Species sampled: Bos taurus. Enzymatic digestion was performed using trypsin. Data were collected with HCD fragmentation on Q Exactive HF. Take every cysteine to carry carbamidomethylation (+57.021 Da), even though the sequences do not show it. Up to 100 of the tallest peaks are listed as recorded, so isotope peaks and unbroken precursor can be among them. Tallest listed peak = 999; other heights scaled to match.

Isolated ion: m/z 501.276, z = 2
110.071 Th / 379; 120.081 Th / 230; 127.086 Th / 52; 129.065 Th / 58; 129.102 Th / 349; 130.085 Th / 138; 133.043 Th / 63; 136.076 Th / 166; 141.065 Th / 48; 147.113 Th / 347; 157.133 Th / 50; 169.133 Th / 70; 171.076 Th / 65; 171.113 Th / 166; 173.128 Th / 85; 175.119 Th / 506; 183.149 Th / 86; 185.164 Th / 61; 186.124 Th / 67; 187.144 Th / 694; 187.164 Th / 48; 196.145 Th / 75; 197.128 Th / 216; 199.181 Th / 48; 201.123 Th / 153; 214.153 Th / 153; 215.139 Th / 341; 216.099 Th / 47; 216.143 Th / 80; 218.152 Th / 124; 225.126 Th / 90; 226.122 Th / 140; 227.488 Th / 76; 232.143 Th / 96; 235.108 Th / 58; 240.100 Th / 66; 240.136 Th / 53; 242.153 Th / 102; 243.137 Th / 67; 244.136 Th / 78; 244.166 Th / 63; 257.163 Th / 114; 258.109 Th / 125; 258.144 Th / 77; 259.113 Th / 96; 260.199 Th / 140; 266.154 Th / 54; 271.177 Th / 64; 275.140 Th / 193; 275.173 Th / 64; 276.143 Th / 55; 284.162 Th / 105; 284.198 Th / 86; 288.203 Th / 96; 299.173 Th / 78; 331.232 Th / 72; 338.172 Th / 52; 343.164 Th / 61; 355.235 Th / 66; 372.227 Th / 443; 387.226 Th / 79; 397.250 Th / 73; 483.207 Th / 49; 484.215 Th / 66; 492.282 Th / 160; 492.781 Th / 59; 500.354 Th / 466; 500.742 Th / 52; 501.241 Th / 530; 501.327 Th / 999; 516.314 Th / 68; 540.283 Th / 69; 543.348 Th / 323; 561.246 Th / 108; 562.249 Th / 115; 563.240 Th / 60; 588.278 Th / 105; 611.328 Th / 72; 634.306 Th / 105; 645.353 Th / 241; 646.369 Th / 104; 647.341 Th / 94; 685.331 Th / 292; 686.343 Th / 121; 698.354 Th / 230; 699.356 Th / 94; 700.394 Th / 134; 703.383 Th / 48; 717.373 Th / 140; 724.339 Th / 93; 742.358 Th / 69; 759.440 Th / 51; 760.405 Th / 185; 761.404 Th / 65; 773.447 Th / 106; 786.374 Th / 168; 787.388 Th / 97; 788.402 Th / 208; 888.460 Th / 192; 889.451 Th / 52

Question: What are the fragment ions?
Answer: y1 +K at 147.113, y2 +I at 260.199, y5 +PSV at 543.348, y6 +C at 703.383, y7 +G at 760.405, b2 +QL at 242.153, b3 +G at 299.173, b7 at 742.358, y1-H2O at 129.102, y1-NH3 at 130.085, y4-NH3++ at 215.139, b2-NH3 at 225.126, b7-H2O at 724.339, a2 at 214.153, a3 at 271.177, Imm-C(cam) at 133.043, y7 isotope at 761.404

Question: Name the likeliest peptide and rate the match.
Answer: QLGCPSVIK [98%]

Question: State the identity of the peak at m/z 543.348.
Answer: The annotation at m/z 543.348 is y5, which stands for the last 5 residues (PSVIK), charge 1+.